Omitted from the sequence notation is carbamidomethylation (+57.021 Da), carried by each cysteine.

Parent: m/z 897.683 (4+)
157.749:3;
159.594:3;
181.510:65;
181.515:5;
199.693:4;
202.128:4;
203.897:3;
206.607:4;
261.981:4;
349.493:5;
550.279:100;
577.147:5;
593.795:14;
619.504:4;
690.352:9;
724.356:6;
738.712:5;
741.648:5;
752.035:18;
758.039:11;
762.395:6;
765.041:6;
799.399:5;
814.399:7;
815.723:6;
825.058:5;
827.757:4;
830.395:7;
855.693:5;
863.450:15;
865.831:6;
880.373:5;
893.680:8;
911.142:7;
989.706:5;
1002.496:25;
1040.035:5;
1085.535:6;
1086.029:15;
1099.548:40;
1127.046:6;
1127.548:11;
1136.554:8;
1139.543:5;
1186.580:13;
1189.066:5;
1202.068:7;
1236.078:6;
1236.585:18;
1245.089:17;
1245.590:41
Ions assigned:
550.279,y13++
593.795,y14++
690.352,y8
830.395,b24+++
1002.496,y12
1085.535,b21++
1086.029,b21++ 13C
1099.548,y13
1127.046,b22-H2O++
1127.548,b22-H2O++ 13C
1186.580,y14
1236.078,b24-H2O++
1245.089,b24++
1245.590,b24++ 13C
Best match: WASSSPHPYAHPPPLPLGGGYTMSPPGSAGTGAGTAR [tentative]

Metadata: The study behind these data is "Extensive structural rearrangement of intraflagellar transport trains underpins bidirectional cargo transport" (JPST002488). The analysed material came from Chlamydomonas reinhardtii. Conditions of this sample: strain: CC-4422 (dhc1b-3, mt+); genotype: dhc1b-3 temperature-sensitive dynein-2 heavy chain mutant; material: cilia; treatment: 34 °C for 10 hours, in situ DSSO cross-linking; medium: Tris-acetate-phosphate (TAP); extract: DSSO cross-linked peptides, size exclusion chromatography fraction; fraction: SEC A4. Digestion enzyme: trypsin. Recorded on Orbitrap Eclipse.